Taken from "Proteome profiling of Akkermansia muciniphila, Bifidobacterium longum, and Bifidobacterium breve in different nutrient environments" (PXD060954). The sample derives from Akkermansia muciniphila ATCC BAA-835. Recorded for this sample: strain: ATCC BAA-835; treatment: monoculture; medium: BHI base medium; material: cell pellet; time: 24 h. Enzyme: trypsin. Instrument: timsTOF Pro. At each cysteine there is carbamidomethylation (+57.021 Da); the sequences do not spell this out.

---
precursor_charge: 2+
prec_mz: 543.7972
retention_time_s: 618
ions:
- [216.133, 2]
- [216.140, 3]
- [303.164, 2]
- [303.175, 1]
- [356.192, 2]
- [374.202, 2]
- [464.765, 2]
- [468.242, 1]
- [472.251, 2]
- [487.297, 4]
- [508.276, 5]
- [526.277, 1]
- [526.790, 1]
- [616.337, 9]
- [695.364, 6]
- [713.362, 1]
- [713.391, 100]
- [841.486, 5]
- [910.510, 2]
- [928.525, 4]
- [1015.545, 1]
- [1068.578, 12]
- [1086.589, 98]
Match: ASSKPELQAR
P(correct): 0.99
Calculated monoisotopic mass: 1085.5829 Da
Share of listed intensity explained: 92%
Backbone bonds with an ion: 7 of 9
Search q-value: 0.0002
Protein's organism: Akkermansia muciniphila
Specificity: one end was not made by the enzyme
Residues whose order the peaks leave open: Q8-R10
Annotation:
- y4, 487.30
- y5 +E, 616.34
- y7 +KP, 841.49
- y8 +S, 928.53
- y8++, 464.77
- y9 +S, 1015.55
- y9++, 508.28
- b4, 374.20
- b7 +PEL, 713.39
- y8-H2O, 910.51
- b4-H2O, 356.19
- b7-H2O, 695.36
- p, 1086.59
- SK internal, 216.13
- SSK internal, 303.16
- PELQ internal, 468.24